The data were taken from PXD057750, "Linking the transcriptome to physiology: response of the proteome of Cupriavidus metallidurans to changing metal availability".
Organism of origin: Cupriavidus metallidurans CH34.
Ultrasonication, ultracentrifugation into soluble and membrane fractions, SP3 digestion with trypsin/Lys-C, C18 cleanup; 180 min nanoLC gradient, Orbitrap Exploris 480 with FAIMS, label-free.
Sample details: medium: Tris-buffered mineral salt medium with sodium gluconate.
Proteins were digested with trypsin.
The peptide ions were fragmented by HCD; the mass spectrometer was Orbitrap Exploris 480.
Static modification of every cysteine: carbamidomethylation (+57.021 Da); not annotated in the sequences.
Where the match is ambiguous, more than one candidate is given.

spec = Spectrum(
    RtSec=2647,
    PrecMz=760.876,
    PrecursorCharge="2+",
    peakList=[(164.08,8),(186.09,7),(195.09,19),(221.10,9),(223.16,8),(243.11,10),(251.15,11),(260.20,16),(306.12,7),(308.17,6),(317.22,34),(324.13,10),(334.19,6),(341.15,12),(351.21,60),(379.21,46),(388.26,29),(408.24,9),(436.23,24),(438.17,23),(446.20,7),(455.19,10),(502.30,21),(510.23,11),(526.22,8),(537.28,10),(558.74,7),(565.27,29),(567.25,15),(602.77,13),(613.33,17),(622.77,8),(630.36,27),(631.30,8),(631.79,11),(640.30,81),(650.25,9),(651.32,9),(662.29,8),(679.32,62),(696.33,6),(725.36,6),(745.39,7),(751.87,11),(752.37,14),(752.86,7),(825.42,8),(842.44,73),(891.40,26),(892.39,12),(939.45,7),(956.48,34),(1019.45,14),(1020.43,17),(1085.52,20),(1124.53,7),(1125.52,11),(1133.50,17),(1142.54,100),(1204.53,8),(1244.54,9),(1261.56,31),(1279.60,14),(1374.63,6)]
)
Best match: AGLHGENPDQNAGIK
Conf.: firm, 99%
Modified residues: none | Molecular formula: C63H101N21O23 | Explained intensity: 94% | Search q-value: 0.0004 | Source protein: Chaperonin GroEL (groEL, Q1LQS4) | Location: 427-441 | Taxon: Cupriavidus metallidurans | Peptide ends: one end was not made by the enzyme
Peaks accounted for: 186.09: int. NA; 195.09: int. HG; 223.16: int. LH-28; 243.11: int. QN; 251.15: int. LH; 260.20: y2; 306.12: int. HGE-18; 308.17: int. GLH; 317.22: y3; 324.13: int. HGE; 341.15: int. ENP; 351.21: a4; 379.21: b4; 388.26: y4; 408.24: a5; 436.23: b5; 438.17: int. HGEN; 446.20: b9^2+; 455.19: int. NPDQ; 502.30: y5; 510.23: b10^2+; 526.22: int. PDQNA; 537.28: a6; 558.74: b11-17^2+; 565.27: b6; 567.25: b11^2+; 602.77: b12^2+; 613.33: y6-17; 622.77: b13-17^2+; 630.36: y6; 631.30: y12-18^2+; 631.79: y12-17^2+; 640.30: y12^2+; 651.32: a7; 662.29: b7-17; 679.32: b7; 725.36: y14^2+; 745.39: y7; 751.87: precursor-18^2+; 752.37: precursor-18^2+ isotope; 825.42: y8-17; 842.44: y8; 891.40: b9; 939.45: y9-17; 956.48: y9; 1019.45: b10; 1085.52: y10; 1124.53: y11-18; 1125.52: y11-17; 1133.50: b11; 1142.54: y11; 1204.53: b12; 1244.54: b13-17; 1261.56: b13; 1279.60: y12; 1374.63: b14